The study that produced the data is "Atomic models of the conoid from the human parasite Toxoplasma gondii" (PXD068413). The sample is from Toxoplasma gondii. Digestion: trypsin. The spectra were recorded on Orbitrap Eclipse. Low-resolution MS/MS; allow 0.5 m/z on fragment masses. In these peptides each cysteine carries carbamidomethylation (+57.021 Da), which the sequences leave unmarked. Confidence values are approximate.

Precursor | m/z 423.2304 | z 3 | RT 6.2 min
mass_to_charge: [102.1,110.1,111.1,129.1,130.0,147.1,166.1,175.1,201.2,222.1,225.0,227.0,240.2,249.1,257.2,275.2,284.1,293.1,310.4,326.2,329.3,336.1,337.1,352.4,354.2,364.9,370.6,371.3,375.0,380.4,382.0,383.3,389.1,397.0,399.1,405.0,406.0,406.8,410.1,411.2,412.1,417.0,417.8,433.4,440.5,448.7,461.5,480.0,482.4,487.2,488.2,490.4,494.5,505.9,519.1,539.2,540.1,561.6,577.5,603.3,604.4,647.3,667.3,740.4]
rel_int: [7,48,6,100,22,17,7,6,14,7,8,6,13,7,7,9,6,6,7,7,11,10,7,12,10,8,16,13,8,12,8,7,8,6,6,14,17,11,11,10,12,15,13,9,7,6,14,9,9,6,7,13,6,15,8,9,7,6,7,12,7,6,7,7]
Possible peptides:
1. EKAQAHLTNGAK - highly likely
Backbone bonds with an ion: 8 of 11
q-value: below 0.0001
From protein: Glyceraldehyde-3-phosphate dehydrogenase (GAPDH1, A0A125YJ40)
Taxon: Toxoplasma gondii
Observed mass: 1266.669 Da
Peak annotations:
147.1 y1 +K
275.2 y3 +GA
389.1 y4 +N
490.4 y5 +T
603.3 y6 +L
740.4 y7 +H
505.9 y10++ +AQA
329.3 b3 +EKA
129.1 y1-H2O
201.2 y2-NH3
257.2 y3-H2O
240.2 b2-H2O
102.1 a1
110.1 imm H